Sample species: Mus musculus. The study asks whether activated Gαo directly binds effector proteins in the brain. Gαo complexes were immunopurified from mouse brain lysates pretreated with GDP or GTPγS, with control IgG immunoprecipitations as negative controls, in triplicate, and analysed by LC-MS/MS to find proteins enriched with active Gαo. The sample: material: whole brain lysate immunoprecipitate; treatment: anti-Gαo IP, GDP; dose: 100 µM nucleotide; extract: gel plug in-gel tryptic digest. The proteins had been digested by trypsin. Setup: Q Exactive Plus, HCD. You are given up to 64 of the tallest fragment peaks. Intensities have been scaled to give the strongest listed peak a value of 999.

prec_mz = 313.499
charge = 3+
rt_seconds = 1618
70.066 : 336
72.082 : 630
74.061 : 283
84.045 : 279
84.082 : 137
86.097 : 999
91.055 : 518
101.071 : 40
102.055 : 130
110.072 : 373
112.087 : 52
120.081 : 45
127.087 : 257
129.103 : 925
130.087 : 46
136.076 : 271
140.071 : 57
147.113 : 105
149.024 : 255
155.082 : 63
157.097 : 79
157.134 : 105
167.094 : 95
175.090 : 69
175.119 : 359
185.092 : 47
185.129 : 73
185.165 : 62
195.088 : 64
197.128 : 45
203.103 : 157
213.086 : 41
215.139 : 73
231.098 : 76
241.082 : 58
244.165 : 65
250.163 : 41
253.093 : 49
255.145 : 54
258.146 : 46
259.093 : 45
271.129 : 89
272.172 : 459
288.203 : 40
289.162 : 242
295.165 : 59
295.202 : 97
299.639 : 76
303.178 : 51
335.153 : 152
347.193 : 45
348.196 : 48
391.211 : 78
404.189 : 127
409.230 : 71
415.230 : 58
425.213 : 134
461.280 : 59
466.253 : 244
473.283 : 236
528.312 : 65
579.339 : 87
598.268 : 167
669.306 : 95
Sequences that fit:
- GVLAGHDNR 99%
Mods: none | Theoretical neutral mass: 937.4730 Da | Bonds covered: 7 of 8 | Observed mass: 937.475 Da | Specificity: one end was not made by the enzyme
Annotation: {"72.08": "Imm-V", "86.10": "Imm-L/I", "110.07": "Imm-H", "112.09": "Imm-R-NH3", "129.10": "a(2)", "157.10": "b(2)", "157.13": "internal LA-CO", "167.09": "internal GH-CO", "175.12": "y(1)", "185.13": "internal LA", "195.09": "internal GH", "253.09": "internal HD", "271.13": "y(4)²⁺", "289.16": "y(2)", "299.64": "y(5)²⁺", "335.15": "y(6)²⁺", "404.19": "y(3)", "598.27": "y(5)", "669.31": "y(6)"}